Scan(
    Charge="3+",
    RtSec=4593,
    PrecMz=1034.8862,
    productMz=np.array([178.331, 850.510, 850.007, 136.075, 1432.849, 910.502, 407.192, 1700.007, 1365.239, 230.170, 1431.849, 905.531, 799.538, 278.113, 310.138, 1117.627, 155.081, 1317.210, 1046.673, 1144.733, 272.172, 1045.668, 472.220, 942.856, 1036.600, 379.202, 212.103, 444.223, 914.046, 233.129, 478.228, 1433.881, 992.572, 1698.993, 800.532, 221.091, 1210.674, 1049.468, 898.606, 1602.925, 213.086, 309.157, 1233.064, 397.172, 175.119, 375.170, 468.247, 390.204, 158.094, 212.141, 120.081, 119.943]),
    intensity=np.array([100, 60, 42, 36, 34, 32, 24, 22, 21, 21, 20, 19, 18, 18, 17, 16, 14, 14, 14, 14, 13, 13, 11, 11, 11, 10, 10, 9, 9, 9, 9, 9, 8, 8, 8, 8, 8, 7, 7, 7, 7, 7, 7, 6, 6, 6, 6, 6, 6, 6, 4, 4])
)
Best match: YGGPPPDSVYSGVQPGIGTEVFVGK(+229.16)IPR, highly likely
Mods: a TMT 6/10/11-plex tag on K25 | Molecular formula: C140[13C]4H221N34[15N]O41 | Mass error: -0.7 ppm | Matched intensity: 57% | Cleavages seen: 13 of 27 | Species: Homo sapiens
Ion assignments: 120.081 = immonium F | 136.075 = immonium Y | 158.094 = y1-NH3 | 175.119 = y1 | 212.103 = GGP internal | 221.091 = b2 | 230.170 = cleaved tag | 272.172 = y2 | 278.113 = b3 | 309.157 = GGPP internal | 310.138 = PPD internal | 375.170 = b4 | 397.172 = PPDS internal | 407.192 = PPPD internal | 444.223 = a5 | 472.220 = b5 | 799.538 = y5 | 850.007 = y14^2 | 850.510 = y14^2 M+1 | 898.606 = y6 | 905.531 = y15-NH3^2 | 914.046 = y15^2 | 1045.668 = y7 | 1046.673 = y7 M+1 | 1144.733 = y8 | 1431.849 = y11 | 1432.849 = y11 M+1 | 1698.993 = y14

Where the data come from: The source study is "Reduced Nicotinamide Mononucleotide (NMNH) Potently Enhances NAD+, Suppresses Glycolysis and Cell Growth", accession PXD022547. Sample source (organism): Homo sapiens. The proteins were cleaved with trypsin. Instrument = Orbitrap Fusion Lumos; fragmentation = HCD.